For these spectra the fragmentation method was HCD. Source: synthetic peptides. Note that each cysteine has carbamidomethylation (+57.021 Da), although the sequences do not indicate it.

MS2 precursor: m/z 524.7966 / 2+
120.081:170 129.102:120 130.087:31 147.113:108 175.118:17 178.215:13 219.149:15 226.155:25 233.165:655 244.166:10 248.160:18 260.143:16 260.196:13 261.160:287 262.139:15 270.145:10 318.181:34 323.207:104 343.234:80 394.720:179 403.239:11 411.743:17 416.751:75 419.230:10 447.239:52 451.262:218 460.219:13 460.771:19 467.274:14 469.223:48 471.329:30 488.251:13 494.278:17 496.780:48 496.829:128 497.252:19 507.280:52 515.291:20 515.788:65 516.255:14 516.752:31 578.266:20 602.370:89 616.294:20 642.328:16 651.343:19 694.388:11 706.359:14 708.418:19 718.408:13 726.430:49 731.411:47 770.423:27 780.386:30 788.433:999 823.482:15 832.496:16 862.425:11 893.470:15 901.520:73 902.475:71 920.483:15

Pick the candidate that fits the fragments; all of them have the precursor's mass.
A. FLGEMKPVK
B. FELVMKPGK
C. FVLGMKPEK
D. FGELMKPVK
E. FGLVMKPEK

Choose A, FLGEMKPVK. For the b and y ions, the match counts are 14 for A, 4 for B, 4 for C, 9 for D and 6 for E.

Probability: 0.99
Ions assigned: imm. F at 120.081; y(1)-H2O at 129.102; y(1)-NH3 at 130.087; y(1) at 147.113; int KP at 226.155; a(2) at 233.165; int MK at 260.143; b(2) at 261.160; b(3) at 318.181; y(3) at 343.234; y(7)^2 at 394.720; y(8)^2 at 451.262; y(4) at 471.329; precursor-H2O^2 at 515.788; b(5) at 578.266; y(5) at 602.370; b(6) at 706.359; y(6) at 731.411; y(7)-H2O at 770.423; y(7) at 788.433; y(8) at 901.520; b(8) at 902.475